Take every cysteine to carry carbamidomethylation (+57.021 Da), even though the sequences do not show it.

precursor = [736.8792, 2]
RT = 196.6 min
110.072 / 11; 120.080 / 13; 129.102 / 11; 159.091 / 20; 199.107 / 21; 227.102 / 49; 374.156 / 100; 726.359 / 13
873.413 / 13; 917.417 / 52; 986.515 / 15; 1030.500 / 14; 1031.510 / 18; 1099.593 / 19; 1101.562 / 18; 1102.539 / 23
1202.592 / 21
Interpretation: AELGAFHFILPEE
Probability: 90%
Also possible: none
Elemental formula: C70H101N15O20
Matched intensity: 68%
Backbone bonds with an ion: 6 of 12
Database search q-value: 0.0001
Protein match: ApaG domain-containing protein (THAPSDRAFT_22763, B8C306)
Residues the ladder does not order: A1-G4, F6-H7, P11-E13
Peaks accounted for: y3 at 374.156 | internal PE at 227.102 | y9 at 1102.539 | internal PE-CO at 199.107 | b10 at 1099.593 | y8 at 1031.510 | b9 at 986.515 | imm. F at 120.080 | b7 at 726.359 | b8 at 873.413 | imm. H at 110.072

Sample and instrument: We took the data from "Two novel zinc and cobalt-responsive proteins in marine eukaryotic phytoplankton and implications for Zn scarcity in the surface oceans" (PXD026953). Sample details: organism: Thalassiosira pseudonana; strain: CCMP1335; material: whole cells; treatment: zinc added (no cobalt); time: log phase; medium: EDTA-buffered trace metal seawater medium. The peptides result from digestion with trypsin. Run on Q Exactive.